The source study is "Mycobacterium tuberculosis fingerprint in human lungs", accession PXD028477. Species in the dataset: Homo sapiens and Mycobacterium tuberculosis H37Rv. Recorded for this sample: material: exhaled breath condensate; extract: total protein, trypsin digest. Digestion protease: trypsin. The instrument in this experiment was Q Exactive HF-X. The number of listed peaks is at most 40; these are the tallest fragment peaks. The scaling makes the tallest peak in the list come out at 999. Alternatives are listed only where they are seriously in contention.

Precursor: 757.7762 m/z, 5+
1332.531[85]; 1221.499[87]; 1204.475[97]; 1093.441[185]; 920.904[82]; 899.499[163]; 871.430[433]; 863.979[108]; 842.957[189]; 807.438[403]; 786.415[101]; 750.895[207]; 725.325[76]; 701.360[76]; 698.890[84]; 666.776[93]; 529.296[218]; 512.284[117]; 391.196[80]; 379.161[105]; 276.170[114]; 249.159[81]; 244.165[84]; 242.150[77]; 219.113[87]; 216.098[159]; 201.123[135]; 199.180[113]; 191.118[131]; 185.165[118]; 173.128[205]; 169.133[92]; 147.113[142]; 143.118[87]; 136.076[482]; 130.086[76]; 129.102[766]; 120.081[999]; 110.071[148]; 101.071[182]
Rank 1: FKDLGEEHFKGLVLIAFSQYLQQC[Cysteinyl]PFDEHVK - 40%
Marked peaks:
101.07	immonium Q
110.07	immonium H
120.08	immonium F
129.10	y1-H2O
130.09	y1-NH3
136.08	immonium Y
147.11	y1
191.12	int AF-CO
216.10	int SQ
219.11	int AF
242.15	int LQ
276.17	b2
379.16	int SQY
391.20	b3
512.28	y4
666.78	y10-NH3^2+
701.36	b12^2+
725.33	int PFDEHV
750.90	b13^2+
807.44	b14^2+
863.98	b15^2+
871.43	y7
899.50	b16^2+
920.90	y14^2+
1093.44	y8
1204.48	y9-NH3
1221.50	y9
1332.53	y10-NH3